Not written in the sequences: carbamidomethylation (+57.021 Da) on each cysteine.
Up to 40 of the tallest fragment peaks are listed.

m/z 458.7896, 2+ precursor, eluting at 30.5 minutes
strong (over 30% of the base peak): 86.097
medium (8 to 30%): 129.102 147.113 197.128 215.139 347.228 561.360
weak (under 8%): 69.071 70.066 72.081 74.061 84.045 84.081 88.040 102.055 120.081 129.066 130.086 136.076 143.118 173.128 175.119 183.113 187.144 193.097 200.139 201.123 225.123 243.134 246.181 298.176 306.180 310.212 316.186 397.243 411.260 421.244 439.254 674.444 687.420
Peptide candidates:
1. ELITITVK: 99%
Molecular formula: C42H77N9O13 | Intensity explained: 79% | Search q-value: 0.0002 | Source protein: Exported protein (VSAL_I2033, B6EHQ7)
Fragment assignments: immonium V 72.081, immonium T 74.061, immonium E-H2O 84.045, immonium K-NH3 84.081, immonium L/I 86.097, a1 102.055, y1-H2O 129.102, y1-NH3 130.086, y1 147.113, int. TV-CO 173.128, int. TV-H2O 183.113, int. TV 201.123, a2 215.139, b2-H2O 225.123, b2 243.134, y2 246.181, int. TIT-H2O 298.176, int. TIT 316.186, y3 347.228, b4-H2O 439.254, y5 561.360, y6 674.444

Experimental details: The sample was obtained from Aliivibrio salmonicida LFI1238. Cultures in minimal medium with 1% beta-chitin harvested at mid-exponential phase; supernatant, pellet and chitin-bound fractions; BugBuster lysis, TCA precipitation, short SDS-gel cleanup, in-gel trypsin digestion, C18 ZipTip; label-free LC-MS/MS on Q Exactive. Sample details: strain: LFI1238; medium: minimal medium with 1% beta-chitin as sole carbon source; time: mid-exponential phase. The digesting enzyme was trypsin. Instrument and fragmentation method: Q Exactive, HCD.